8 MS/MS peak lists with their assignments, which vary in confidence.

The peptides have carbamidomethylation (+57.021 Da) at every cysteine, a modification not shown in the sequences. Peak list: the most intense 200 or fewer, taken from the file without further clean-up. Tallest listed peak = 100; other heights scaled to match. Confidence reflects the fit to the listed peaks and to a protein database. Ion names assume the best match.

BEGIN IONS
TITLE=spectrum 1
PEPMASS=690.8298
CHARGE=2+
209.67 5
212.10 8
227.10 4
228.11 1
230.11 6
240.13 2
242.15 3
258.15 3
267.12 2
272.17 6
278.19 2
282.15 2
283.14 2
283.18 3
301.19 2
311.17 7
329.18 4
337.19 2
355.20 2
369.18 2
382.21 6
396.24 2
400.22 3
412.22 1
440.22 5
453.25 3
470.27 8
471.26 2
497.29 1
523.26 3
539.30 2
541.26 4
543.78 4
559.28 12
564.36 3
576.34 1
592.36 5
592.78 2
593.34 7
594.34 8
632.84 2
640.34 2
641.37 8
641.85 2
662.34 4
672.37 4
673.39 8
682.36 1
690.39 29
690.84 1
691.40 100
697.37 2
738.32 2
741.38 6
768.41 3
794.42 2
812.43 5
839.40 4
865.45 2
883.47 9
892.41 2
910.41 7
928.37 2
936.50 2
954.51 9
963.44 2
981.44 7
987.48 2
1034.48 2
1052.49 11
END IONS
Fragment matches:
272.17 → y2 +PR
470.27 → y4 +PT
738.32 → y6 +TS(+79.97)
910.41 → y8 +AT
981.44 → y9 +A
1052.49 → y10 +A
230.11 → b3 +AAS
329.18 → b4 +V
400.22 → b5 +A
471.26 → b6 +A
539.30 → y5-98
640.34 → y6-98
741.38 → y7-98
812.43 → y8-98
892.41 → y8-18
883.47 → y9-98
963.44 → y9-18
954.51 → y10-98
1034.48 → y10-18
212.10 → b3-18
311.17 → b4-18
382.21 → b5-18
453.25 → b6-18
301.19 → a4
641.85 → p-98^2
240.13 → ASV-18 internal
242.15 → VAA internal
258.15 → ASV internal
Interpretation: AASVAAATTS(+79.97)PTPR, 90% / AASVAAATT(+79.97)SPTPR, 5%

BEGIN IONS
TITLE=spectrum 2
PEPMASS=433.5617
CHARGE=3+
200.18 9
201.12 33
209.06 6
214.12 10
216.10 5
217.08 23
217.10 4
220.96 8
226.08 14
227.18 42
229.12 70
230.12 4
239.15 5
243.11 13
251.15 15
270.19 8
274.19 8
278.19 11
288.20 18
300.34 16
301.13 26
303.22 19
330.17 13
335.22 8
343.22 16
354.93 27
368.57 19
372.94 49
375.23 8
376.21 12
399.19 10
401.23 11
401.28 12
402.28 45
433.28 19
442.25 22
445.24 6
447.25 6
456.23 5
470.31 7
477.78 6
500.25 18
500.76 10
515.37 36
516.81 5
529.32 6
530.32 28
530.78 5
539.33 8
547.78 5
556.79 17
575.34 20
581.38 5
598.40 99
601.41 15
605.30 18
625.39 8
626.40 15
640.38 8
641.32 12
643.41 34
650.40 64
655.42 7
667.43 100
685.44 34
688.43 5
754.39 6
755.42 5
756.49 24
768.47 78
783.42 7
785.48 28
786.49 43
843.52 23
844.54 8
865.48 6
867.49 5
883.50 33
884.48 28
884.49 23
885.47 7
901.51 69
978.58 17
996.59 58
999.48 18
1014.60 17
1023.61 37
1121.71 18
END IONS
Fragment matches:
303.22 → y2 +RK
402.28 → y3 +V
515.37 → y4 +I
783.42 → y6 +ST(+79.97)
999.48 → y8 +DT
500.25 → y8^2
556.79 → y9^2 +I
598.40 → y5-98
685.44 → y6-98
343.22 → y6-98^2
786.49 → y7-98
901.51 → y8-98
1014.60 → y9-98
547.78 → y9-18^2
330.17 → IDT internal
Interpretation: SVIDTST(+79.97)IVRK, 80% / SVIDTS(+79.97)TIVRK, 20%

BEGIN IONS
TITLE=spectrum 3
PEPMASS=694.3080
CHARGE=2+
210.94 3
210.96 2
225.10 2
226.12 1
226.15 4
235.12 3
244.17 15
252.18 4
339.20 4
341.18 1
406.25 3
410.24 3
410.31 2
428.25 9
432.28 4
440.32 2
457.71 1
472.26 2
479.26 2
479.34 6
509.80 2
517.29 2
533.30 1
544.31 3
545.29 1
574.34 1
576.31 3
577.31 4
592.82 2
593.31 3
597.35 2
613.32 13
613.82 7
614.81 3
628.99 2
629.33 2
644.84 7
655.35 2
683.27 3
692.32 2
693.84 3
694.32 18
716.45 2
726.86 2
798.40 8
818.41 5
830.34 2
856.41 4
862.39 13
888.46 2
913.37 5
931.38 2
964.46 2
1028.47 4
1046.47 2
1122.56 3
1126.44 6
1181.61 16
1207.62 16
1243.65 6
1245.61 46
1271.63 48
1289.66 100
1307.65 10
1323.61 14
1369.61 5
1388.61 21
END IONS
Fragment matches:
244.17 → y2 +PK
428.25 → y4 +PS
545.29 → b5
692.32 → b6 +M(+15.99)
226.15 → y2-18
410.24 → y4-18
862.39 → b8-98
1046.47 → b10-98
1126.44 → b10-18
517.29 → a5
Interpretation: RGPSFM(+15.99)TS(+79.97)PSPK, 70% / RGPSFM(+15.99)T(+79.97)SPSPK, 15%

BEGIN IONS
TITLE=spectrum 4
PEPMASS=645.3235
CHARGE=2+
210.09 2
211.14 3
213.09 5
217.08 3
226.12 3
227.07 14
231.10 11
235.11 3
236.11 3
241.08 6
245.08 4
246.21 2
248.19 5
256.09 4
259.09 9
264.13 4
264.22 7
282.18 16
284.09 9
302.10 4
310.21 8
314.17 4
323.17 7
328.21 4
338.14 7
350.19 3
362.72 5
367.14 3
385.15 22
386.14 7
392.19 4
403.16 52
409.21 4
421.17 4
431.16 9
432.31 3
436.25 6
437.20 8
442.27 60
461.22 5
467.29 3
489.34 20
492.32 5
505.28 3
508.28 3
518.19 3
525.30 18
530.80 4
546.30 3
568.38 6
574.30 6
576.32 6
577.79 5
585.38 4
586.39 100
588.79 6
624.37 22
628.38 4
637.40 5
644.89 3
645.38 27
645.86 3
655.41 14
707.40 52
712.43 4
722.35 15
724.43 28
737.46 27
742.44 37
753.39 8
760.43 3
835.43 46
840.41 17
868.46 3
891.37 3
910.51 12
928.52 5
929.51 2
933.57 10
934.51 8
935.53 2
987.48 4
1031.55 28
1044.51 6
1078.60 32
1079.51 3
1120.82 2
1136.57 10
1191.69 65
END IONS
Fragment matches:
442.27 → y4
722.35 → y6 +VT(+79.97)
835.43 → y7 +I
934.51 → y8 +V
1031.55 → y9 +P
259.09 → b2 +EE
525.30 → y5-98
624.37 → y6-98
737.46 → y7-98
409.21 → y7-18^2
933.57 → y9-98
467.29 → y9-98^2
241.08 → b2-18
338.14 → b3-18
437.20 → b4-18
231.10 → a2
310.21 → PVI internal
Interpretation: EEPVIVT(+79.97)PPTK, 99%
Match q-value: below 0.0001

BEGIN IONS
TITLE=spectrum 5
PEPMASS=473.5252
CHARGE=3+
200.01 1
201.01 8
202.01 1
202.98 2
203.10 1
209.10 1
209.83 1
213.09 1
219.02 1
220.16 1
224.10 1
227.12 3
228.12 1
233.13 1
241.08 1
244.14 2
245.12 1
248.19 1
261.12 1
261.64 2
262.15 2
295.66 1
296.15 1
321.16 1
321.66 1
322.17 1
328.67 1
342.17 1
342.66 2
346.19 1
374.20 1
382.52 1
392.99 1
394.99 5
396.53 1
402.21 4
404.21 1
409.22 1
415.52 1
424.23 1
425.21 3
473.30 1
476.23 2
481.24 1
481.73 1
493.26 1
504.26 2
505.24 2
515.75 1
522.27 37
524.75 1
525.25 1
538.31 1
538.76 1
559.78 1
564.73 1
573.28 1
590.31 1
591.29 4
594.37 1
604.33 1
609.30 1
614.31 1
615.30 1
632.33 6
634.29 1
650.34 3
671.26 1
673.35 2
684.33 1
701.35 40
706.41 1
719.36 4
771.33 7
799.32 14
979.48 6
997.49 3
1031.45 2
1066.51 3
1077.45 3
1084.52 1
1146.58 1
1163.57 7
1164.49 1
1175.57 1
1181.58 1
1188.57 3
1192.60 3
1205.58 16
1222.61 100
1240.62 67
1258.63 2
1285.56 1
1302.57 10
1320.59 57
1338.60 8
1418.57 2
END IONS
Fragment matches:
262.15 → y2 +SR
425.21 → y3 +Y
522.27 → y4 +P
261.64 → y4^2
244.14 → b2 +SR
245.12 → y2-17
504.26 → y4-18
505.24 → y4-17
591.29 → y5-98
671.26 → y5-18
296.15 → y5-98^2
374.20 → y6-98^2
1077.45 → y8-98
227.12 → b2-17
476.23 → b4-98
632.33 → b5-98
799.32 → b6-98
1418.57 → p
228.12 → b2-17 M+1
Interpretation: SRYS(+79.97)RS(+79.97)PYSR, 85% / S(+79.97)RYSRS(+79.97)PYSR, 10%

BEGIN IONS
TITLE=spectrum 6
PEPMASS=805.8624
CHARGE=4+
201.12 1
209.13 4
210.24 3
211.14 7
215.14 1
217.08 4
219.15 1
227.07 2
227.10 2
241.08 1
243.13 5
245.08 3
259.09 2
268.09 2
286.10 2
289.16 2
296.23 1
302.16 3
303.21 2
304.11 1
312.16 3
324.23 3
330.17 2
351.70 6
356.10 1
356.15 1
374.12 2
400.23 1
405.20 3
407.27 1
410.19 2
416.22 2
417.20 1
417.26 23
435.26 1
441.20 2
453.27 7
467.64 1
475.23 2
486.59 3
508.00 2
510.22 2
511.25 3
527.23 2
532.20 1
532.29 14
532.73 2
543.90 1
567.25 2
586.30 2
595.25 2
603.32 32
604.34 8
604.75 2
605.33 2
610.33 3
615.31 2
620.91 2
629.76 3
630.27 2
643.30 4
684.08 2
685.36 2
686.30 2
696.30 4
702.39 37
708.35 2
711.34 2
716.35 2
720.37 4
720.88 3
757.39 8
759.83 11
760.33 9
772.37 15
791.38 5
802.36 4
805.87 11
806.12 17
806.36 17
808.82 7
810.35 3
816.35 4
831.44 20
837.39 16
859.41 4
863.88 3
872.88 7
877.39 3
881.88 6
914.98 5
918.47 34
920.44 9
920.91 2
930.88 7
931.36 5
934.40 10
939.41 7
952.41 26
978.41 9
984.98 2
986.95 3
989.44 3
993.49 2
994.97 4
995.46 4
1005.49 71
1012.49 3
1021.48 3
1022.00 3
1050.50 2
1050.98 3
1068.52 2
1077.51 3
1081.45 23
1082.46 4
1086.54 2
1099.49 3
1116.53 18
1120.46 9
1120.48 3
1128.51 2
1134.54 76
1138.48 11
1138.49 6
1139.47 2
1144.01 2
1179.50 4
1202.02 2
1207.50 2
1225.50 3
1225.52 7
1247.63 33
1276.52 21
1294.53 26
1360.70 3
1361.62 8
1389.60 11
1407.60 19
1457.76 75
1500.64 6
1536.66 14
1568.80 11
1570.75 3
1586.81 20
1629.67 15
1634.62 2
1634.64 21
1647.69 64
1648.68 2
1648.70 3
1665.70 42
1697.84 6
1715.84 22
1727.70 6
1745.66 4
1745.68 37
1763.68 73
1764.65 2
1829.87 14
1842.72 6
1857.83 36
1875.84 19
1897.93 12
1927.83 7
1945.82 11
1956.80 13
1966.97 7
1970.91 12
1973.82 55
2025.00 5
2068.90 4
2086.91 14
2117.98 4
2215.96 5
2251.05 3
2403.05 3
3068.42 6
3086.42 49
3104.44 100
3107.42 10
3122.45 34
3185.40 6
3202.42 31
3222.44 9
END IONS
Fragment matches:
303.21 → y2 +RK
417.26 → y3 +N
209.13 → y3^2
532.29 → y4 +D
603.32 → y5 +A
302.16 → y5^2
702.39 → y6 +V
351.70 → y6^2
831.44 → y7 +E
416.22 → y7^2
918.47 → y8 +S
1005.49 → y9 +S
1134.54 → y10 +E
1247.63 → y11 +I
1360.70 → y12 +L
1457.76 → y13 +P
486.59 → y13^3
1586.81 → y14 +E
1715.84 → y15 +E
914.98 → y16^2 +L
245.08 → b2 +ED
374.12 → b3 +E
643.30 → b5 +IR
837.39 → b7 +GH
952.41 → b8 +D
1081.45 → b9 +E
1138.48 → b10 +G
1225.52 → b11 +S
1634.64 → b14 +S(+79.97)LE
1763.68 → b15 +E
930.88 → b16^2 +P
620.91 → b16^3
1973.82 → b17 +L
2086.91 → b18 +I
696.30 → b18^3
2215.96 → b19 +E
400.23 → y3-17
586.30 → y5-17
685.36 → y6-17
1116.53 → y10-18
615.31 → y11-18^2
720.88 → y13-17^2
1568.80 → y14-18
1697.84 → y15-18
1897.93 → y17-98
2251.05 → y20-18
227.07 → b2-18
410.19 → b7-18^2
934.40 → b8-18
1120.46 → b10-18
1207.50 → b11-18
604.75 → b11-17^2
1294.53 → b12-98
1407.60 → b13-98
1536.66 → b14-98
808.82 → b14-18^2
1665.70 → b15-98
1745.66 → b15-18
1842.72 → b16-18
881.88 → b16-98^2
1875.84 → b17-98
1956.80 → b17-17
978.41 → b17-18^2
2068.90 → b18-18
994.97 → b18-98^2
2117.98 → b19-98
217.08 → a2
1945.82 → a17
211.14 → PL internal
215.14 → EI-28 internal
227.10 → EP internal
241.08 → EE-18 internal
243.13 → EI internal
259.09 → EE internal
286.10 → ESS-18 internal
304.11 → ESS internal
312.16 → IES-18 internal
324.23 → PLI internal
330.17 → IES internal
356.15 → EEP internal
417.20 → IESS internal
453.27 → EPLI internal
1082.46 → b9 M+1
Interpretation: EDEIRGHDEGSS(+79.97)LEEPLIESSEVADNRK, 85% / EDEIRGHDEGS(+79.97)SLEEPLIESSEVADNRK, 10%
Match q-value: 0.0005

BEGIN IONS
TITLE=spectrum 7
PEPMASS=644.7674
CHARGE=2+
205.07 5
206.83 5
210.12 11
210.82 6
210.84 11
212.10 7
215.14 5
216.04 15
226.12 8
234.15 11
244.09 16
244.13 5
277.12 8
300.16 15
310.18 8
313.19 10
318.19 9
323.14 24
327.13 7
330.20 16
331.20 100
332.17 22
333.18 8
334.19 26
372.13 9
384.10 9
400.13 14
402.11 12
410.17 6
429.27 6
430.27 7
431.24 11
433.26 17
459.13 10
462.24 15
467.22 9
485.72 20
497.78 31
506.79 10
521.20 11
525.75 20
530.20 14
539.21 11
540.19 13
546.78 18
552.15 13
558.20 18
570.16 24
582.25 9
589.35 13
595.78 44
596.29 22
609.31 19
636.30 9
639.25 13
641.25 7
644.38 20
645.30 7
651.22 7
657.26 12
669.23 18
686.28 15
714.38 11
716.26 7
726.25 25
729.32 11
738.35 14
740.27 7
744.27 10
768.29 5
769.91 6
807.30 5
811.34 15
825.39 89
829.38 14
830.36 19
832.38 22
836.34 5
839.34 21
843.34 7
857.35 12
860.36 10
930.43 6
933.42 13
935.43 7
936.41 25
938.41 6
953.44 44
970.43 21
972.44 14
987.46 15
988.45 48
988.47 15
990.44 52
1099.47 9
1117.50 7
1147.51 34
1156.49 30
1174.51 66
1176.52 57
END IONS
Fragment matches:
234.15 → y2 +SK
331.20 → y3 +P
462.24 → y4 +M
609.31 → y5 +F
738.35 → y6 +E
825.39 → y7 +S
953.44 → y8 +Q
525.75 → y9^2 +P
313.19 → y3-18
935.43 → y8-18
936.41 → y8-17
582.25 → b6-98
729.32 → b7-98
860.36 → b8-98
595.78 → p-98^2
Interpretation: AS(+79.97)PQSEFMPSK, 99%
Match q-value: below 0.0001

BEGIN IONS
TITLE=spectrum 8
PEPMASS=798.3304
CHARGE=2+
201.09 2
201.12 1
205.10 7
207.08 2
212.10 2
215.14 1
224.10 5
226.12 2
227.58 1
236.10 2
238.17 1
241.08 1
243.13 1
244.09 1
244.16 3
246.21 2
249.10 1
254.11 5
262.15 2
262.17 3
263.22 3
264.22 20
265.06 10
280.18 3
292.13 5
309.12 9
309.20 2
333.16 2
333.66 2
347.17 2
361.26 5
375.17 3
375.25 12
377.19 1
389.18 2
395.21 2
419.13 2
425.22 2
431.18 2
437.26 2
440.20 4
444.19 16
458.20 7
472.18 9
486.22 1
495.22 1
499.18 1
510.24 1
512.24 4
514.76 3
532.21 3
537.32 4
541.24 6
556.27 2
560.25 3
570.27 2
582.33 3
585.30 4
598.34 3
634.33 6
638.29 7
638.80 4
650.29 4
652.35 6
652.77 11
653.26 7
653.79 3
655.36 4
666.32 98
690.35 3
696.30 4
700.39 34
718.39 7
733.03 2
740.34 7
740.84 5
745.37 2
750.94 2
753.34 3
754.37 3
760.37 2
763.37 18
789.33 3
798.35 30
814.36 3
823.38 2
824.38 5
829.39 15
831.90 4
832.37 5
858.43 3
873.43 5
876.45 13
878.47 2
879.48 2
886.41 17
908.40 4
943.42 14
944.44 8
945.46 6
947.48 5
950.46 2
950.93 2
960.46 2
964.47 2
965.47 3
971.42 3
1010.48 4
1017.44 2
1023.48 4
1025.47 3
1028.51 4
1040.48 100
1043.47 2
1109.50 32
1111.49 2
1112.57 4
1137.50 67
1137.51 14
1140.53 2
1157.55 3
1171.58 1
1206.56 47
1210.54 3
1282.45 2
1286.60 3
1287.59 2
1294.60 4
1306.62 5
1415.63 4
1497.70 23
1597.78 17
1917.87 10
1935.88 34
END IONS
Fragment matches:
262.15 → y2 +SR
425.22 → y3 +Y
512.24 → y4 +S
666.32 → y6 +PG
829.39 → y7 +Y
886.41 → y8 +G
943.42 → y9 +G
1040.48 → y10 +P
652.77 → y12^2 +PS(+79.97)
205.10 → b2 +FG
292.13 → b3 +S
389.18 → b4 +P
495.22 → y4-17
1109.50 → y11-98
1206.56 → y12-98
458.20 → b5-98
789.33 → p-18^2
212.10 → PGG internal
375.17 → PGGY internal
419.13 → PS(+79.97)PG internal
653.26 → y12^2 M+1
Interpretation: FGSPS(+79.97)PGGYPGSYSR, 99%
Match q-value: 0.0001

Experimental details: The sample was prepared from Homo sapiens. Proteins were digested with trypsin. The measurements were made on Q Exactive HF-X. Note that fragments of known charge are reported as if singly charged.